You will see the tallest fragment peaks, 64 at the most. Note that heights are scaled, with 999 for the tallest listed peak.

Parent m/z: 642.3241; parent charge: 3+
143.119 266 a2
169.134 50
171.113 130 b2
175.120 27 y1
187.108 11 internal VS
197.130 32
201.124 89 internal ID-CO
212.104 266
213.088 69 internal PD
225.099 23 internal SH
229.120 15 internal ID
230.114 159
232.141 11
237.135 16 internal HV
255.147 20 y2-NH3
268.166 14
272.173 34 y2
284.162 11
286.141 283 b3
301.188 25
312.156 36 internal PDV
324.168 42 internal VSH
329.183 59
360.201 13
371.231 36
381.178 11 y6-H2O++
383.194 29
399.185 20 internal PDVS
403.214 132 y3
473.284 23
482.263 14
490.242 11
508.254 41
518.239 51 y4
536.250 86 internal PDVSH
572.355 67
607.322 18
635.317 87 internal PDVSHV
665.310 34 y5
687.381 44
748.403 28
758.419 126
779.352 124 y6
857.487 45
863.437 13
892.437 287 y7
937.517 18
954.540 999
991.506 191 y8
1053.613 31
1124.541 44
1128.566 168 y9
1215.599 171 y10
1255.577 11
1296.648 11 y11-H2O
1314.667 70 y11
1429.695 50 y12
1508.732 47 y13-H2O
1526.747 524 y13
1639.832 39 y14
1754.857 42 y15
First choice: GIDIPDVSHVINFDMPR (prob. 0.99)
Modified residues: none
Molecular formula: C85H133N23O26S
Monoisotopic mass: 1923.9513 Da
Precursor mass error: -0.4 ppm
Explained intensity: 59%
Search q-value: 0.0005
Observed mass: 1923.950 Da
Order not fixed by the main ion series: G1-I2

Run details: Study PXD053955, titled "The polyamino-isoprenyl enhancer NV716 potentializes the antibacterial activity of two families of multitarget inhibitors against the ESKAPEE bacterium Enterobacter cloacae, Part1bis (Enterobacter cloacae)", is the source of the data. Sample origin: Enterobacter cloacae. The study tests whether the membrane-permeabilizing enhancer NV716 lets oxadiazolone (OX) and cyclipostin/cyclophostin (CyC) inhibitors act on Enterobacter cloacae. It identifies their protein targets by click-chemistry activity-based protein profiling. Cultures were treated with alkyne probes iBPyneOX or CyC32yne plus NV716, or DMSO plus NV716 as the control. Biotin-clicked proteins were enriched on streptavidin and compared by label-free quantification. Experimental condition: strain: ATCC 23355; material: cell lysate; extract: streptavidin enrichment of click-labelled proteins. The protease here was trypsin. Instrument used: Q Exactive Plus. Note that fragments of known charge are reported as if singly charged.